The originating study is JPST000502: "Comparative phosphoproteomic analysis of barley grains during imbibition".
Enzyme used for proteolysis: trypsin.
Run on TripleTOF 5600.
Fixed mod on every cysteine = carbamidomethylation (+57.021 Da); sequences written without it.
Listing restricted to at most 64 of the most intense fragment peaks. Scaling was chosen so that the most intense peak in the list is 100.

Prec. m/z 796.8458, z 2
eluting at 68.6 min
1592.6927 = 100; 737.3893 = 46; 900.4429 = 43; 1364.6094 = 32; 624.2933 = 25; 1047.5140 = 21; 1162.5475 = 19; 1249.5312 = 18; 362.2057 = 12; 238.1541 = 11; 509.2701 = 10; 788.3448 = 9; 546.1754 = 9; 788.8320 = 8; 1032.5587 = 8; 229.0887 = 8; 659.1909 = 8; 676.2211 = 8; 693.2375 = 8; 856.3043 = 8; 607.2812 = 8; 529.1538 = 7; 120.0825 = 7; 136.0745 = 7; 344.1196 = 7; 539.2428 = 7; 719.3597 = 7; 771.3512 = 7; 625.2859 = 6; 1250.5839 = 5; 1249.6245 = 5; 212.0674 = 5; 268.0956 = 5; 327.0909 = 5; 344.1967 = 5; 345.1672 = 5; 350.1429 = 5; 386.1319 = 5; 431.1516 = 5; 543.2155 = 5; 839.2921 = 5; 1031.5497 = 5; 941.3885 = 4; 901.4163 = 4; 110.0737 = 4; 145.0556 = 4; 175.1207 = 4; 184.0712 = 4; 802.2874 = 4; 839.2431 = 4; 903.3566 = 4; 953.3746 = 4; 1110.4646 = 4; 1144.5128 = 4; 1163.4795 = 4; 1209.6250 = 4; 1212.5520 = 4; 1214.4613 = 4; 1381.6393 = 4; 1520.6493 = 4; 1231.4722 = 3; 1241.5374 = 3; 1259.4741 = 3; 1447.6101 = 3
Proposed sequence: NNDSDFYLDFNTK
Match confidence: confident
Modifications: none | Theoretical neutral mass: 1591.6791 Da | Precursor error: -1.3 ppm | Explained intensity: 55% | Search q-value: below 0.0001 | Order taken from the database: N11-K13
Peak assignments: immonium F = 120.0825 | immonium Y = 136.0745 | b(2)-NH3 = 212.0674 | b(2) = 229.0887 | b(3)-NH3 = 327.0909 | b(3) = 344.1196 | y(3)-H2O = 344.1967 | y(3) = 362.2057 | b(4) = 431.1516 | y(4) = 509.2701 | b(5)-NH3 = 529.1538 | b(5) = 546.1754 | y(5)-NH3 = 607.2812 | y(5) = 624.2933 | y(10)^2 = 625.2859 | b(6)-NH3 = 676.2211 | b(6) = 693.2375 | y(6)-H2O = 719.3597 | y(6) = 737.3893 | prec-NH3^2 = 788.3448 | b(7)-NH3 = 839.2921 | b(7) = 856.3043 | y(7) = 900.4429 | y(8) = 1047.5140 | y(9)-H2O = 1144.5128 | y(9) = 1162.5475 | b(10)-NH3 = 1214.4613 | b(10) = 1231.4722 | y(11) = 1364.6094